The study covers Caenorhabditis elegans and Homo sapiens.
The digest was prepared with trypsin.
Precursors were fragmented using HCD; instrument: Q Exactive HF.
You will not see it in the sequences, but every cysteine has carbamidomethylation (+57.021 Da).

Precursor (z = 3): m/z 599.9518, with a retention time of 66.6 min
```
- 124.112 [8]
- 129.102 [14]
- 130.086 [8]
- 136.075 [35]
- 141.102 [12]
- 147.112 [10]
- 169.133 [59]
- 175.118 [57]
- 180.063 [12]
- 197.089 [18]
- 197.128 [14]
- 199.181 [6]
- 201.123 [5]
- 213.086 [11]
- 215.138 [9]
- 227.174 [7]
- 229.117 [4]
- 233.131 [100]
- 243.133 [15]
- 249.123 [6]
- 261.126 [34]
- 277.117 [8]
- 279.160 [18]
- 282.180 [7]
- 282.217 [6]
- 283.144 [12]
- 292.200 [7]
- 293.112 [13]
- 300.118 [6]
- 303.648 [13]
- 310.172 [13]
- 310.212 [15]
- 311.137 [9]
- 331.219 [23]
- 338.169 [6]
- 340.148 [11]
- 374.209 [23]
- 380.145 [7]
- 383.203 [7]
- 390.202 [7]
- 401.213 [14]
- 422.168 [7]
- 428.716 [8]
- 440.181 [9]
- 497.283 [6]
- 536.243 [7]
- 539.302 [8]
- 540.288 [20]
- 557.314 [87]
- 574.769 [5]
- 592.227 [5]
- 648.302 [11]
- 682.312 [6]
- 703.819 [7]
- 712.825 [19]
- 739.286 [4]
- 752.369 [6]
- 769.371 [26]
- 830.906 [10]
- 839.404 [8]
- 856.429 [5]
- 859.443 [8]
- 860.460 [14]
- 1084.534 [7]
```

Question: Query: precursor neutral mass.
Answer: By the relation M = (m/z − 1.00728) × 3, M is 1796.834 Da.

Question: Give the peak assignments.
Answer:
  175.12 y1 +R
  331.22 y2 +R
  557.31 y4 +PE
  279.16 y4^2+
  856.43 y7 +SPD
  428.72 y7^2+
  574.77 y9^2+ +YE
  648.30 y10^2+ +F
  712.83 y11^2+ +E
  769.37 y12^2+ +I
  261.13 b2 +M[+15.9949]L
  374.21 b3 +I
  539.30 y4-H2O
  540.29 y4-NH3
  752.37 y6-NH3
  839.40 y7-NH3
  703.82 y11-H2O^2+
  197.13 b2-CH4SO
  310.21 b3-CH4SO
  233.13 a2
  199.18 internal LI-CO
  213.09 internal PD
  215.14 internal IE-CO
  227.17 internal LI
  243.13 internal IE
  249.12 internal EF-CO
  277.12 internal EF
  283.14 internal FY-CO
  293.11 internal YE
  300.12 internal SPD
  311.14 internal FY
  380.15 internal YES
  383.20 internal PER
  390.20 internal IEF
  422.17 internal EFY-H2O
  440.18 internal EFY
  136.08 immonium Y

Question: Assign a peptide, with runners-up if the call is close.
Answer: M[+15.9949]LIEFYESPDPERR (99%)

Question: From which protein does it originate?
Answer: 1-acyl-sn-glycerol-3-phosphate acyltransferase epsilon (AGPAT5, Q9NUQ2, Homo sapiens), residues 291 to 304.

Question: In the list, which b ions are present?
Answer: b2 and b3.